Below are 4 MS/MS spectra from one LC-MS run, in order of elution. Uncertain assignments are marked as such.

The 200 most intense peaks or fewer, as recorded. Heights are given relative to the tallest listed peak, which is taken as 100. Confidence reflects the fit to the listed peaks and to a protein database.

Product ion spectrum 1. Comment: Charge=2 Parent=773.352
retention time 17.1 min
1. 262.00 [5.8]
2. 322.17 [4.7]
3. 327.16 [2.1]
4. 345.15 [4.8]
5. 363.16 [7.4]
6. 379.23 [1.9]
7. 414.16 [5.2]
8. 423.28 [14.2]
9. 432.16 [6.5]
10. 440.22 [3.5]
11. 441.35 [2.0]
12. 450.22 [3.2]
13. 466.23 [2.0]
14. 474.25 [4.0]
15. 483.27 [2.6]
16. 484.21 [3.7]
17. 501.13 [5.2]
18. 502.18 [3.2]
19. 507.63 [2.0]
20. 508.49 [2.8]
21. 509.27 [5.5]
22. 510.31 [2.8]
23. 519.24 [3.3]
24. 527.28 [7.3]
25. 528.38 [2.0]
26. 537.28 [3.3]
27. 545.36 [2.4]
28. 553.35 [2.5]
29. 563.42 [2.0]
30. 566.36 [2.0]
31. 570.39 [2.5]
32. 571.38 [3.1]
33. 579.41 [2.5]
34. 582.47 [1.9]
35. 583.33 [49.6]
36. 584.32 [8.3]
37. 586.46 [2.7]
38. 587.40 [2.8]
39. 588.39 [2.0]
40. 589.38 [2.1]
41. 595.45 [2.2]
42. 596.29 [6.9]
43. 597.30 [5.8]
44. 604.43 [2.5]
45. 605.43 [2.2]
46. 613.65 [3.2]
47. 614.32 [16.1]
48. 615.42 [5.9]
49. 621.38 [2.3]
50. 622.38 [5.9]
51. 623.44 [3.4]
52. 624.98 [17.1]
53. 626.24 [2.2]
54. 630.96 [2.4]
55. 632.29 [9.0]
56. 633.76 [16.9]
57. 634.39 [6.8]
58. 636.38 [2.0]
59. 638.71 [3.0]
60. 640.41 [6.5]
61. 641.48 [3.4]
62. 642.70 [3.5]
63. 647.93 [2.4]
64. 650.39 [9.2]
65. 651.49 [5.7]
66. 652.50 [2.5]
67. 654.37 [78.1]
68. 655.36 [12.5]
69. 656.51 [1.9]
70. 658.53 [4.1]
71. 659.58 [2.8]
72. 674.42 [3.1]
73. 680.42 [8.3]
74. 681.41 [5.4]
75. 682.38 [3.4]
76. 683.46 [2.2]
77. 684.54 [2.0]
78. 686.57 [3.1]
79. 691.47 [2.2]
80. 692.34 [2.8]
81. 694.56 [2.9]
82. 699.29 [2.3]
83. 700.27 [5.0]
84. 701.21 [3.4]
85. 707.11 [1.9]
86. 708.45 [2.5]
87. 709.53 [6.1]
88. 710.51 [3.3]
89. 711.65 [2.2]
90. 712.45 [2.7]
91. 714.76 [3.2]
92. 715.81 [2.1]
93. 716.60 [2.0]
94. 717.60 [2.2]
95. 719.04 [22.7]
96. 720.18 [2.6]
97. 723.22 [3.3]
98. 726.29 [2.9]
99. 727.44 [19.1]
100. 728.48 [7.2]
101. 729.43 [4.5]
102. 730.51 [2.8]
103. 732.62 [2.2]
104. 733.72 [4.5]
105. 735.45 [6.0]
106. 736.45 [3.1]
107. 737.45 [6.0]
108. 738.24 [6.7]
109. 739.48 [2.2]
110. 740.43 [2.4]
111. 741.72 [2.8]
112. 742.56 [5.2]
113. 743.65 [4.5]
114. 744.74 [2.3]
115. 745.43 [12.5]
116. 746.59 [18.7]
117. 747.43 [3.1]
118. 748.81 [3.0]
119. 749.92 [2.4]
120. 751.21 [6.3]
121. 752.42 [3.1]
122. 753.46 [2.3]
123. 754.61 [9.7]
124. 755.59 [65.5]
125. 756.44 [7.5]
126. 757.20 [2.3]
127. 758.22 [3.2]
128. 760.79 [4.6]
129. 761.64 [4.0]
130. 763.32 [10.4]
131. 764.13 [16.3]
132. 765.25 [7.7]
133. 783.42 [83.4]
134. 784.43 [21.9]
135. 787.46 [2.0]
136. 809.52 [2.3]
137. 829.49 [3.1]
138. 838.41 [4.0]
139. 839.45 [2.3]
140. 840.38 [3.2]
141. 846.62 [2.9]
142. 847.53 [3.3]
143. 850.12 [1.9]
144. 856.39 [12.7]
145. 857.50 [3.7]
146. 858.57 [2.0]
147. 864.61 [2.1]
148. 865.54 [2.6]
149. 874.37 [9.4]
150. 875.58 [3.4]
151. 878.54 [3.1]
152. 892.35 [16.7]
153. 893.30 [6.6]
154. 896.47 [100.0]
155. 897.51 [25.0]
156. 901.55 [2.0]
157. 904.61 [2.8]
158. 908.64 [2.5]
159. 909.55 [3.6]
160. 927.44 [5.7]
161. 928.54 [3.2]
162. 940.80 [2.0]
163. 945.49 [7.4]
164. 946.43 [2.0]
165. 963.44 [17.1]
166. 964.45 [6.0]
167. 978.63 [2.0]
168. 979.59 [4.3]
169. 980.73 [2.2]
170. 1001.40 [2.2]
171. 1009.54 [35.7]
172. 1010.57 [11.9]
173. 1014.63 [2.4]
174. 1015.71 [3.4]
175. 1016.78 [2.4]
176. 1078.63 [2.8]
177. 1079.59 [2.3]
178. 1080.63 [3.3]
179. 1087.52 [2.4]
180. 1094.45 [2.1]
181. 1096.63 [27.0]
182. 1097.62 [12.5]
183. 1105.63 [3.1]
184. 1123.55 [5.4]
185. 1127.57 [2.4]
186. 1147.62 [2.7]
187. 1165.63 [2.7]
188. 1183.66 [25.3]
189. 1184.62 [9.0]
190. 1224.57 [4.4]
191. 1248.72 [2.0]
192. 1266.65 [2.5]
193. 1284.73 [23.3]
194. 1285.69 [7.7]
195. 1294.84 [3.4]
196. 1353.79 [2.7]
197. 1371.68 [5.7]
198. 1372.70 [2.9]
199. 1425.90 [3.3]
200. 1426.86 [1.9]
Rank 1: C(pam)STSSLLEAC(cam)TFR
Chance of being right: 75%
Lower-ranked matches: something unlisted, probability 25%
Peak annotations:
  322.17 y(2)
  345.15 b(3)-H2O
  363.16 b(3)
  423.28 y(3)
  432.16 b(4)-H2O
  450.22 b(4)
  509.27 a(5)
  519.24 b(5)-H2O
  537.28 b(5)
  583.33 y(4)
  584.32 y(4) iso1
  632.29 b(6)-H2O
  636.38 y(5)-H2O
  650.39 b(6)
  654.37 y(5)
  655.36 y(5) iso1
  745.43 b(7)-H2O
  763.32 b(7)
  783.42 y(6)
  784.43 y(6) iso1
  874.37 b(8)-H2O
  892.35 b(8)
  893.30 b(8) iso1
  896.47 y(7)
  897.51 y(7) iso1
  945.49 b(9)-H2O
  963.44 b(9)
  964.45 b(9) iso1
  1009.54 y(8)
  1010.57 y(8) iso1
  1078.63 y(9)-H2O
  1096.63 y(9)
  1097.62 y(9) iso1
  1123.55 b(10)
  1165.63 y(10)-H2O
  1183.66 y(10)
  1184.62 y(10) iso1
  1224.57 b(11)
  1266.65 y(11)-H2O
  1284.73 y(11)
  1285.69 y(11) iso1

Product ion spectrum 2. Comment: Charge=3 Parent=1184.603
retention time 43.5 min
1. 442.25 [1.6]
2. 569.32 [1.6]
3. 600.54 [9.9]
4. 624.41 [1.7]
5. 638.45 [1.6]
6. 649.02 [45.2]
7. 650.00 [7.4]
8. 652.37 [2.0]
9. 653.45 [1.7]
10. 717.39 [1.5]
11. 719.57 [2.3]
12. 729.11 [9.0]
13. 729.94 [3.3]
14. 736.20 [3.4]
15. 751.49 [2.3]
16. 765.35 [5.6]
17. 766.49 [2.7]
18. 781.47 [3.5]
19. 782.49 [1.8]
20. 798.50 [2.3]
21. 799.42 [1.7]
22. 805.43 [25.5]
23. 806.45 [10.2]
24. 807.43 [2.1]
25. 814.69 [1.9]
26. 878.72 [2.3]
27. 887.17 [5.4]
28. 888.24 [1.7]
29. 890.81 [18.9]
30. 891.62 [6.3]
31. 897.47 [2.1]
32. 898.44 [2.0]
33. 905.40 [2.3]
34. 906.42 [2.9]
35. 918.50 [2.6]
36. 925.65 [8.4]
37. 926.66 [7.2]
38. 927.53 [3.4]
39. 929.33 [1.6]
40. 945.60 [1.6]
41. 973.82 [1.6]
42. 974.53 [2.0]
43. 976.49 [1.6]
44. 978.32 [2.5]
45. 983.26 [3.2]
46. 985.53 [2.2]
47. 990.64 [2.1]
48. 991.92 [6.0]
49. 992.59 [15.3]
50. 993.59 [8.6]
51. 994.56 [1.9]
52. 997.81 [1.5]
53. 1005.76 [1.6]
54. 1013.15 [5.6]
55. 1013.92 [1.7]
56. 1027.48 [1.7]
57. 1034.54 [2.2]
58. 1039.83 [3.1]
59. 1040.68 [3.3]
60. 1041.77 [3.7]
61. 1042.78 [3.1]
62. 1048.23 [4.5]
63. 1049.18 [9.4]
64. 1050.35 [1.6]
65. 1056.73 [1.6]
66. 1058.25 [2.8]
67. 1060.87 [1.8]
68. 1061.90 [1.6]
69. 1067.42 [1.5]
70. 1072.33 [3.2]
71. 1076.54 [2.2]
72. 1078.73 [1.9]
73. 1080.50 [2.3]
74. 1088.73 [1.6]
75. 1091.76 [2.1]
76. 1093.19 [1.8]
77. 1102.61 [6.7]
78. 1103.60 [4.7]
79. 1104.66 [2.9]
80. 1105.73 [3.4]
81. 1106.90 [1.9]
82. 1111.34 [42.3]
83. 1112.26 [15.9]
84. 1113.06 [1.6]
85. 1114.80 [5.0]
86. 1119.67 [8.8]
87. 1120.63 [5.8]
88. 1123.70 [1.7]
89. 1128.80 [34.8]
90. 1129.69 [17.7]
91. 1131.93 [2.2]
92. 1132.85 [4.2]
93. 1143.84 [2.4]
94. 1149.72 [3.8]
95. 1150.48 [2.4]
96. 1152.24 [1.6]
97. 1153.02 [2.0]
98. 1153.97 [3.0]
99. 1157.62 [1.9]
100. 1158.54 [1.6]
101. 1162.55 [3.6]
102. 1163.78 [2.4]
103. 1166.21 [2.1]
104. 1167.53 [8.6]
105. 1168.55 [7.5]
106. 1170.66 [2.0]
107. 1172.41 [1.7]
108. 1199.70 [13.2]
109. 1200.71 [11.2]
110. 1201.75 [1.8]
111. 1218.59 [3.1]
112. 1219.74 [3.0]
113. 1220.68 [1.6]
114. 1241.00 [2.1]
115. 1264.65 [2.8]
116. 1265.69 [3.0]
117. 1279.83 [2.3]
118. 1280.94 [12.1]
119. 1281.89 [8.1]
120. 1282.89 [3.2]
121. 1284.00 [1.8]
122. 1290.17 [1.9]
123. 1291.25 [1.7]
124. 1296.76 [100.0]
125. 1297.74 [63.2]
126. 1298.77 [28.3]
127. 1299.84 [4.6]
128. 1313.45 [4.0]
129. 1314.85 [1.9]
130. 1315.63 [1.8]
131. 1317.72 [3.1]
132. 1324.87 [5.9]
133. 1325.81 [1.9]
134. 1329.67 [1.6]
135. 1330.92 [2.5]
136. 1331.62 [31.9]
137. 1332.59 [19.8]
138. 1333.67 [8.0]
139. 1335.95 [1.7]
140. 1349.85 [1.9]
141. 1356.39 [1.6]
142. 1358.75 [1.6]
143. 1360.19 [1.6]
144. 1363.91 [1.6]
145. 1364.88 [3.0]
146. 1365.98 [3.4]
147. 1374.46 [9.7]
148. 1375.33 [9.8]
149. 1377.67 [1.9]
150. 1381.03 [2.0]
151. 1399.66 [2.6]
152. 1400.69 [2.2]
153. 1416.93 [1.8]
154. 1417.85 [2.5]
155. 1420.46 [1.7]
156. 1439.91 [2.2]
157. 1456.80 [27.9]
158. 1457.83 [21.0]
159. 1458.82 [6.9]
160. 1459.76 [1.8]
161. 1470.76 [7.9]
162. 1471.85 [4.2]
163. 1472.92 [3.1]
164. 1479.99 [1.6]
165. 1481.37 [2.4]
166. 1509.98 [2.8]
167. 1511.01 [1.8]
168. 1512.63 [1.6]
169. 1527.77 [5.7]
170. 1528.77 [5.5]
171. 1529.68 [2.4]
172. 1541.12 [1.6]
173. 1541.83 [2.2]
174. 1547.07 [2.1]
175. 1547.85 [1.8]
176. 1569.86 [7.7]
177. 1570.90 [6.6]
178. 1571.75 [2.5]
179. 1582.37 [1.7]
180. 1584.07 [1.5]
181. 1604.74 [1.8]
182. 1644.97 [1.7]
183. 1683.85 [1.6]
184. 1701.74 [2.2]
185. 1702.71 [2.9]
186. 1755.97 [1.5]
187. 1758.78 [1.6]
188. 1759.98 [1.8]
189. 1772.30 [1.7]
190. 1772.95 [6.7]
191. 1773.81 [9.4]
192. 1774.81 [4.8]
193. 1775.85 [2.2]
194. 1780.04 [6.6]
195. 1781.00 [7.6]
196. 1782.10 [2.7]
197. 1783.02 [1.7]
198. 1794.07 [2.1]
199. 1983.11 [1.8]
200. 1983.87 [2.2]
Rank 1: none found

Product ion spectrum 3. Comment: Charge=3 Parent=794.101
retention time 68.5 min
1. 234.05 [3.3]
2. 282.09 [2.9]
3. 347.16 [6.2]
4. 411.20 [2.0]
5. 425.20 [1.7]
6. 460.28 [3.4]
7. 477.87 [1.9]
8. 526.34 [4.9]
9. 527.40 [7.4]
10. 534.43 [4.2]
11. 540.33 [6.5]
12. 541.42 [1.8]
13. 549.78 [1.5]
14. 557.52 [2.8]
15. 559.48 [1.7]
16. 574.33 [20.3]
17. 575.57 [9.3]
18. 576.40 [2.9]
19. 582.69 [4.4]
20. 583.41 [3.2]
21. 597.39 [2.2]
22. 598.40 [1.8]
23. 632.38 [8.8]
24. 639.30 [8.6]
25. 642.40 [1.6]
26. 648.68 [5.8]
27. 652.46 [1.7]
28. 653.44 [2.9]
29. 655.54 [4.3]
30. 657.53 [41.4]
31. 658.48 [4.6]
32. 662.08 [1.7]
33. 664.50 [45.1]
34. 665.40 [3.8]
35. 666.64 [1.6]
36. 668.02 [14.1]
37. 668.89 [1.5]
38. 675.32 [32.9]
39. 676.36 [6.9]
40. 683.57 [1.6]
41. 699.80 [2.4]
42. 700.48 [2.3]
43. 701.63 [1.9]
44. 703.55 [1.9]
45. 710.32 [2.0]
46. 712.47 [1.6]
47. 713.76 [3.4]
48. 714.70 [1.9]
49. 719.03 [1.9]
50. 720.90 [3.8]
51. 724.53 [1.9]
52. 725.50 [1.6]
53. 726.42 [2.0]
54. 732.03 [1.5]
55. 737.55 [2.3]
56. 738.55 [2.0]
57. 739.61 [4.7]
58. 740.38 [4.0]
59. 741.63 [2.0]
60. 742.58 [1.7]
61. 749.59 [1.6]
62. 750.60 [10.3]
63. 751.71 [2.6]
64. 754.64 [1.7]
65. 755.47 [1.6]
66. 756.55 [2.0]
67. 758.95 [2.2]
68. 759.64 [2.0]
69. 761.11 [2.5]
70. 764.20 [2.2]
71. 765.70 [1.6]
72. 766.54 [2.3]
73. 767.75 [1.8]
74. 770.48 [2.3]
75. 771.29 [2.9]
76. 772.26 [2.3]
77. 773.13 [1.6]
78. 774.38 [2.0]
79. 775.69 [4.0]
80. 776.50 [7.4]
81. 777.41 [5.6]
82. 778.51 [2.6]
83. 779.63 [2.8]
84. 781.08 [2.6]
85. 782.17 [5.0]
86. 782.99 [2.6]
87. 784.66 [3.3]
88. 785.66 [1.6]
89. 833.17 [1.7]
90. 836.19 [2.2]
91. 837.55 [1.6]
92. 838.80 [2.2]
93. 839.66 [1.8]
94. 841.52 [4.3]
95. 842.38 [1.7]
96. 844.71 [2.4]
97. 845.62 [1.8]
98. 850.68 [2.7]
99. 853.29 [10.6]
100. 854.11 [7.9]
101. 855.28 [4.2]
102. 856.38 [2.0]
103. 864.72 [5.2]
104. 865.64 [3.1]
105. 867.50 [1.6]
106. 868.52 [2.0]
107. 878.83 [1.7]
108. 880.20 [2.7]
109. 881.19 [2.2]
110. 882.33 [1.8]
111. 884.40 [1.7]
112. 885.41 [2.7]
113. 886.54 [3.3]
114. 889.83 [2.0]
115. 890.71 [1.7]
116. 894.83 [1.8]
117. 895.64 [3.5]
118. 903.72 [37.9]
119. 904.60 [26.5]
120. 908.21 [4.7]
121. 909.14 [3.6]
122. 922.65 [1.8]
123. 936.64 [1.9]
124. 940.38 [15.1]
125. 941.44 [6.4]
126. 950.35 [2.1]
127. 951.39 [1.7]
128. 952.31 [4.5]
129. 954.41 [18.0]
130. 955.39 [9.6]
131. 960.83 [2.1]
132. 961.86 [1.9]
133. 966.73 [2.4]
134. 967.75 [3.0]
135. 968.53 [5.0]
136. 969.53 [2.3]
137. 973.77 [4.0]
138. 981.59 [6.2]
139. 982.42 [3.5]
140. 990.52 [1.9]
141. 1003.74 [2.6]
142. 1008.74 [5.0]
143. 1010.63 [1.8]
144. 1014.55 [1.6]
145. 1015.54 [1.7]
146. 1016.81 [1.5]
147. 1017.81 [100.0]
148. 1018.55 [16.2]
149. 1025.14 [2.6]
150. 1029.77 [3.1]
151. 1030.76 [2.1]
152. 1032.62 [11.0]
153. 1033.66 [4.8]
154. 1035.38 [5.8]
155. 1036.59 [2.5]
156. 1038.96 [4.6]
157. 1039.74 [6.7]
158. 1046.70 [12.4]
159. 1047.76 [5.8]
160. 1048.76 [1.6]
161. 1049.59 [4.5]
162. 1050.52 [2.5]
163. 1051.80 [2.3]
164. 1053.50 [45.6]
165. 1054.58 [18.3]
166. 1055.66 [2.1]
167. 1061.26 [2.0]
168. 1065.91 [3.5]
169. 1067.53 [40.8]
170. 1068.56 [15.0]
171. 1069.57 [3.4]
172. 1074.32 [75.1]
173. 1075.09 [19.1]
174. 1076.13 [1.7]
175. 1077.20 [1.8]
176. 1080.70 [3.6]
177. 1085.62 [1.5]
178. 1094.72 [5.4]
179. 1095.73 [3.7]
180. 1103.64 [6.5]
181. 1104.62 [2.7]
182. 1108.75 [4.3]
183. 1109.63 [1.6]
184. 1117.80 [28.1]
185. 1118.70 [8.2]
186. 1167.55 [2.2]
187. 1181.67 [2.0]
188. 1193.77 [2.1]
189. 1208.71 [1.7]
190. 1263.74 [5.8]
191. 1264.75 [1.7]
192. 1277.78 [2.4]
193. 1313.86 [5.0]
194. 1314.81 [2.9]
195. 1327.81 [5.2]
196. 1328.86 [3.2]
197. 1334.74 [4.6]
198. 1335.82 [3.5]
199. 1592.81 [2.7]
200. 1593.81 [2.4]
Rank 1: not identified

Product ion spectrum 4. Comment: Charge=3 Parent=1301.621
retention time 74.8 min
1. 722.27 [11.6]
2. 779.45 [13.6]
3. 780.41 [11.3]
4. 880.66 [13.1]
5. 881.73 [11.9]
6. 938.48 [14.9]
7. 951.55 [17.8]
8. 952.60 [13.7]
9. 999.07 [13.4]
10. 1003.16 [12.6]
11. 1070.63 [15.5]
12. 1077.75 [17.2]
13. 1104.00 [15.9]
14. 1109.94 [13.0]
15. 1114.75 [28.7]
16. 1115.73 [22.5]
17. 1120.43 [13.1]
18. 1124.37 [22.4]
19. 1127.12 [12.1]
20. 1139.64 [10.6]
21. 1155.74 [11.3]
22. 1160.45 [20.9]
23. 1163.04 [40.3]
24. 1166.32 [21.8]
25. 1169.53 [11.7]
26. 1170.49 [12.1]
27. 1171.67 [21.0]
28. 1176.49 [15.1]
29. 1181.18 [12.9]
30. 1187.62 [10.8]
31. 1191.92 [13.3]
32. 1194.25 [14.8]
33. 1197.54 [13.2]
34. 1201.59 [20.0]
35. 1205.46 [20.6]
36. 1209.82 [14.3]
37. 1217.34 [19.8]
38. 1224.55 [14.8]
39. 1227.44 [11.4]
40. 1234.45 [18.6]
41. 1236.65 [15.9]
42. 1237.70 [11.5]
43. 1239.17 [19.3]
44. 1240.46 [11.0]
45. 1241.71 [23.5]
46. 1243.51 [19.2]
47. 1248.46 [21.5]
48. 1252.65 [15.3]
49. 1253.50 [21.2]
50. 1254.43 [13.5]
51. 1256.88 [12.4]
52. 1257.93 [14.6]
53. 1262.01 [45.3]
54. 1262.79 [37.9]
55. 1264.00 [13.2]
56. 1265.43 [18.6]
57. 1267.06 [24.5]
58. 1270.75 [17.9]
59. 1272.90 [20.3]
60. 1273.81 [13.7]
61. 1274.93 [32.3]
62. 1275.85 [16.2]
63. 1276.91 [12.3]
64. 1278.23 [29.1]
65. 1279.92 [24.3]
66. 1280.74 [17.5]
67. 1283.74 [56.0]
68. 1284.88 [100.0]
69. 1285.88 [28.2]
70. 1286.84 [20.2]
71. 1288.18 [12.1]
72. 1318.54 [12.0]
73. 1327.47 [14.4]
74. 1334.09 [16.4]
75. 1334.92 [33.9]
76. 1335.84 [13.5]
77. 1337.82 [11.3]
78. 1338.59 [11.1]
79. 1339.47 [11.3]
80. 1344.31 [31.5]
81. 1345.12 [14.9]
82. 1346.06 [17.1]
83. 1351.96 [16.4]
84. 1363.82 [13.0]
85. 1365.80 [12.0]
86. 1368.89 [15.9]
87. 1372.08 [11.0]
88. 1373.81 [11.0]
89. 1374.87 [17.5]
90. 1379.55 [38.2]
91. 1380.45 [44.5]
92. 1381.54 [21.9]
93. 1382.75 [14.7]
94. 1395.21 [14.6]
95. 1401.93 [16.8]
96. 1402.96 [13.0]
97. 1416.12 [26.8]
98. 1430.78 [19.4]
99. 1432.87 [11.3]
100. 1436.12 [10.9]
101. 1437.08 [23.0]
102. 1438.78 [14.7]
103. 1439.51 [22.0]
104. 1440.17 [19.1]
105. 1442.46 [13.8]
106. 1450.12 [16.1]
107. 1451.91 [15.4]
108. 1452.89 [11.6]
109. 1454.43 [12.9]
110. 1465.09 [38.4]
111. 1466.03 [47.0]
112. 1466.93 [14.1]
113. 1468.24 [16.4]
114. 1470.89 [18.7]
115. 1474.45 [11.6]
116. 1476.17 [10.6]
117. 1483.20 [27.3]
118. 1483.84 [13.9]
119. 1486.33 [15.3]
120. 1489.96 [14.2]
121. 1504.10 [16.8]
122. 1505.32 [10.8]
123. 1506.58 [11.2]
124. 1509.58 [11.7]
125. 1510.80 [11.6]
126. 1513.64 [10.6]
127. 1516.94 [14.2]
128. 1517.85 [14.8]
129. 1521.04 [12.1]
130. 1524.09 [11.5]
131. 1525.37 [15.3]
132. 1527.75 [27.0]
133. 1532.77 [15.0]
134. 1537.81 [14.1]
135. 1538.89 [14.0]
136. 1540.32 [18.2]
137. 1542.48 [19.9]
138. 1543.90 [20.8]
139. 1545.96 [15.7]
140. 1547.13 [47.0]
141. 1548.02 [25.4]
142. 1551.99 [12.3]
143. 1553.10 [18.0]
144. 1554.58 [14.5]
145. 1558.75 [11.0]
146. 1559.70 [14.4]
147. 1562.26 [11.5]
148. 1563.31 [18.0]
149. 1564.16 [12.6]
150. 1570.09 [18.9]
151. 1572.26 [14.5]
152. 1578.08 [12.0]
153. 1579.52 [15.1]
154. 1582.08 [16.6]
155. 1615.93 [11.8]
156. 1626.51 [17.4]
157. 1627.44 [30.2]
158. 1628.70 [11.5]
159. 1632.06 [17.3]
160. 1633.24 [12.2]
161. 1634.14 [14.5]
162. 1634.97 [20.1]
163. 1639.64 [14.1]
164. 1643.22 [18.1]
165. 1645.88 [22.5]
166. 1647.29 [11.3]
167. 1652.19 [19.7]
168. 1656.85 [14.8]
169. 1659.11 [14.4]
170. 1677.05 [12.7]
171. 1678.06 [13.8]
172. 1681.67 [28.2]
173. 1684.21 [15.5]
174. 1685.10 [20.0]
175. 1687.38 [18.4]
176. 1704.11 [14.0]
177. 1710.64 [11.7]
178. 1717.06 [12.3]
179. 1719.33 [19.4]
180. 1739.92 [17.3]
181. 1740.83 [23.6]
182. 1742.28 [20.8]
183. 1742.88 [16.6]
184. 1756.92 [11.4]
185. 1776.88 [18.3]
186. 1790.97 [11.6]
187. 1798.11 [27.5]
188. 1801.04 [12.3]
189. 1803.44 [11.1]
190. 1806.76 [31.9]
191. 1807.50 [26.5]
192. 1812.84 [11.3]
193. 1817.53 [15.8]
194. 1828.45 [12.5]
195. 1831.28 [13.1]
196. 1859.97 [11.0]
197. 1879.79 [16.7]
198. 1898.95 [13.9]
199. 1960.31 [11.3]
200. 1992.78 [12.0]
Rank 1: EDPTVSALLTSEKDWQGFLELYLQNSPEAC(pam)DYGL
Chance of being right: 30%
Lower-ranked matches: something unlisted, probability 70%
Peak annotations:
  938.48 y(8)
  1003.16 b(18)^2+
  1243.51 b(12)
  1262.01 b(22)^2+
  1380.45 y(12)
  1381.54 y(12) iso1
  1395.21 y(23)^2+
  1438.78 y(24)^2+
  1545.96 y(26)^2+
  1656.85 y(14)
  1898.95 y(16)

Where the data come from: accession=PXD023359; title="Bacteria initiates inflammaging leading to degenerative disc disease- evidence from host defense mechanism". This one is from Homo sapiens. Recorded for this sample: clinical group: herniated disc. Digestion was done with trypsin. Acquisition: CID on LTQ Orbitrap Velos. Fragment m/z values are accurate only to about 0.5.